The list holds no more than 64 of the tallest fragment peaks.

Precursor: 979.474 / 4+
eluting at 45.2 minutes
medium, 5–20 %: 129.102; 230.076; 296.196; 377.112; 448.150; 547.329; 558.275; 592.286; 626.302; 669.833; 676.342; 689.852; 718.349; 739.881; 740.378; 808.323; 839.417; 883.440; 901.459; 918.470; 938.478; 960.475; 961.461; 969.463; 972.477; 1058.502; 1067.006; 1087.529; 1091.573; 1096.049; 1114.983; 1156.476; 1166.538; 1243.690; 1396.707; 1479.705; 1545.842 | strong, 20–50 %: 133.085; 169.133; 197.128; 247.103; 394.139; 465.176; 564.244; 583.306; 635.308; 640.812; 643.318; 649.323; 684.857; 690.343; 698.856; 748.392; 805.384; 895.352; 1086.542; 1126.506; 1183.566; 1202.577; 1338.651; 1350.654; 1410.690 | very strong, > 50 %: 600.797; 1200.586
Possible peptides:
* LDTEVKNTNANPVVATDPVAAKPDNLANFSN[Deamidated]EVAM[Oxidation]NN	60%
* LDTEVKNTNANPVVATDPVAAKPDNLAN[Deamidated]FSNEVAM[Oxidation]NN	10%
* LDTEVKNTNANPVVATDPVAAKPDN[Deamidated]LANFSNEVAM[Oxidation]NN	10%
The peaks do not settle the modification site.
Neutral mass: 3913.867 Da
Ions assigned for the leading candidate: 247.103 is y(2), 394.139 is y(3), 465.176 is y(4), 564.244 is y(5), 895.352 is y(8), 1067.006 is y(20)++, 558.275 is b(5), 901.459 is b(8), 1086.542 is b(10), 1200.586 is b(11), 600.797 is b(11)++, 649.323 is b(12)++, 1396.707 is b(13), 698.856 is b(13)++, 748.392 is b(14)++, 230.076 is y(2)-NH3, 377.112 is y(3)-NH3, 448.150 is y(4)-NH3, 1183.566 is b(11)-NH3, 592.286 is b(11)-NH3++, 640.812 is b(12)-NH3++, 689.852 is b(13)-H2O++, 690.343 is b(13)-NH3++, 739.881 is b(14)-NH3++, 169.133 is internal-PV-CO, 197.128 is internal-PV, 296.196 is internal-PVV, 583.306 is internal-PVVATD, 740.378 is b(14)-NH3++ M+1

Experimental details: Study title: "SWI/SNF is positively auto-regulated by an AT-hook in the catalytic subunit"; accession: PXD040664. The biological source of the sample is Saccharomyces cerevisiae. Recorded for this sample: material: purified SWI/SNF complex bound to nucleosomes; treatment: BS3 crosslinking; dose: 115 uM BS3; time: 2 h crosslinking. Digestion of the proteins employed trypsin. The mass spectrometer used was LTQ Orbitrap Elite, with HCD as the fragmentation method.